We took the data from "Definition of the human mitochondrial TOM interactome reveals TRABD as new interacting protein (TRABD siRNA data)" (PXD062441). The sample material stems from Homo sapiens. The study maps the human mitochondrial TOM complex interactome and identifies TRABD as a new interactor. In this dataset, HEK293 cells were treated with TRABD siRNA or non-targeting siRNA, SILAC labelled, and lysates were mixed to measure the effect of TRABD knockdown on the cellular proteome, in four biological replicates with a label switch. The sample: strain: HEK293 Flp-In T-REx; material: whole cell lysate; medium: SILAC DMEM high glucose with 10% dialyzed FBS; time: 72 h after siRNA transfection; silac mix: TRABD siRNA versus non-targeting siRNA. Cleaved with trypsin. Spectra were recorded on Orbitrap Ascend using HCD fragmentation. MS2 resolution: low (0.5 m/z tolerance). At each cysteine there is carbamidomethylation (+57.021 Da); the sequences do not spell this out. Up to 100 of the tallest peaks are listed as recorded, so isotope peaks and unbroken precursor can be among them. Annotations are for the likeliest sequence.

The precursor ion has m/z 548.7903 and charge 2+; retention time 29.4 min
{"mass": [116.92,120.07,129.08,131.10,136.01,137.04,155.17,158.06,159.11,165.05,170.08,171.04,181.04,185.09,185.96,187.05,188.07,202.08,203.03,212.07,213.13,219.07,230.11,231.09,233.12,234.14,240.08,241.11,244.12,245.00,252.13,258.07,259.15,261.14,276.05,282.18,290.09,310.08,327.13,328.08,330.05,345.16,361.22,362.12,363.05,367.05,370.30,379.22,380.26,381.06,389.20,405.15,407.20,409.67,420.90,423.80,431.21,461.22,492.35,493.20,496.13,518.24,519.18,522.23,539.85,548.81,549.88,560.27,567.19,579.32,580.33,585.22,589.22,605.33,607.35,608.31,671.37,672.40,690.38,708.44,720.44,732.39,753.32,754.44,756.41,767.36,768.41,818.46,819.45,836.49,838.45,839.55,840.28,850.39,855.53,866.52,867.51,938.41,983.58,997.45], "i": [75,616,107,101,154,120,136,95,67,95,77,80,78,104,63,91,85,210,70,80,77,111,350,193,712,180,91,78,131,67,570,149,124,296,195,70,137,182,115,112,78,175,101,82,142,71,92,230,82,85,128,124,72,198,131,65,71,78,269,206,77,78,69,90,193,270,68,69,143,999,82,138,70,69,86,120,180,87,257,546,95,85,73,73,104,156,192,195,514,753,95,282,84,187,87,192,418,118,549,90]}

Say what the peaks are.
m/z 155.17: y1
m/z 252.13: y2
m/z 579.32: y5
m/z 708.44: y6
m/z 836.49: y7
m/z 983.58: y8
m/z 492.35: y8++
m/z 261.14: b2
m/z 389.20: b3
m/z 518.24: b4
m/z 690.38: y6-H2O
m/z 818.46: y7-H2O
m/z 819.45: y7-NH3
m/z 233.12: a2
m/z 361.22: a3
m/z 539.85: prec-H2O++
m/z 120.07: imm(F)
m/z 580.33: y5 isotope

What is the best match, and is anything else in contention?
IFQEPTEPK(+8)
Confidence in the match: 99%

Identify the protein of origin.
Ribonucleoside-diphosphate reductase subunit M2 (RRM2, P31350), residues 51 to 59.

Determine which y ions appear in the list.
y1, y2, y5, y6, y7 and y8.

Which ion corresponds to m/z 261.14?
What appears at m/z 261.14 is b2, namely the first 2 residues (IF), charge 1+.

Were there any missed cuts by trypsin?
Zero.